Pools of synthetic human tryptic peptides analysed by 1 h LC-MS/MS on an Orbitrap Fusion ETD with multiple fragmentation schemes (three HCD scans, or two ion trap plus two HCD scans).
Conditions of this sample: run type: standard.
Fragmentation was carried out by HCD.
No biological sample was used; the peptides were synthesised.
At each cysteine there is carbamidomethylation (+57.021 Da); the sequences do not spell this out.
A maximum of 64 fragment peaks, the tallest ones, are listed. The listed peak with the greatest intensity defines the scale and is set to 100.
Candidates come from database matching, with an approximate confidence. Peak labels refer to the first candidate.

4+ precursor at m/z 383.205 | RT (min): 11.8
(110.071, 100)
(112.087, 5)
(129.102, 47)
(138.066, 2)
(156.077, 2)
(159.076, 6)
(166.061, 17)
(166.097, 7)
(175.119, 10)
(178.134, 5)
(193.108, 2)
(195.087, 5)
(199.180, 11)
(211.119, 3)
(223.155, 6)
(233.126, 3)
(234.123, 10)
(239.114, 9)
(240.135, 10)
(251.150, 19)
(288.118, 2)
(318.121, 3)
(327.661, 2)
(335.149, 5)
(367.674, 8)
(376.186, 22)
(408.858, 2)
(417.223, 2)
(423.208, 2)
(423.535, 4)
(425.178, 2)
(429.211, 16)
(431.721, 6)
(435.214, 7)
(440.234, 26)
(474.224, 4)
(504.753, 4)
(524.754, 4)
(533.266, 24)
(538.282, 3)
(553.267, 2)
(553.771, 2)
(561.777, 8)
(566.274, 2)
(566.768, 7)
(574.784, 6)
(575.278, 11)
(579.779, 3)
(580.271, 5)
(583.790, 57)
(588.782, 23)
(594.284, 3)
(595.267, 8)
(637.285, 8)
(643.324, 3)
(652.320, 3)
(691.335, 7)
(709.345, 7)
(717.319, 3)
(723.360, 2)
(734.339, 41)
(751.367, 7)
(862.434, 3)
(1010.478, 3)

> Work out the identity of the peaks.
175.119: y1 +R, 335.149: y2 +C, 327.661: y4++ +YR, 751.367: y5 +P, 376.186: y5++, 440.234: y6++ +K, 504.753: y7++ +E, 533.266: y8++ +G, 583.790: y9++ +T, 652.320: y10++ +H, 435.214: y10+++, 318.121: y2-NH3, 474.224: y3-NH3, 637.285: y4-NH3, 734.339: y5-NH3, 367.674: y5-NH3++, 862.434: y6-NH3, 431.721: y6-NH3++, 524.754: y8-NH3++, 574.784: y9-H2O++, 575.278: y9-NH3++, 199.180: a2, 159.076: TG internal, 211.119: HT-CO internal, 223.155: IH-CO internal, 239.114: HT internal, 251.150: IH internal, 288.118: TGE internal, 417.223: PYR internal, 425.178: HTGE internal, 110.071: imm(H), 112.087: imm(R-NH3)

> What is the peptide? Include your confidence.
{"IIHTGEKPYRCR": 0.99}

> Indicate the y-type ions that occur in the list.
y1, y2, y4, y5, y6, y7, y8, y9 and y10.

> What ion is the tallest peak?
m/z 110.071 is assigned as imm(H), that is, the immonium ion of histidine.

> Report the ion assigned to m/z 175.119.
The peak at m/z 175.119 is assigned to y1, which represents the last residue (R), charge 1+.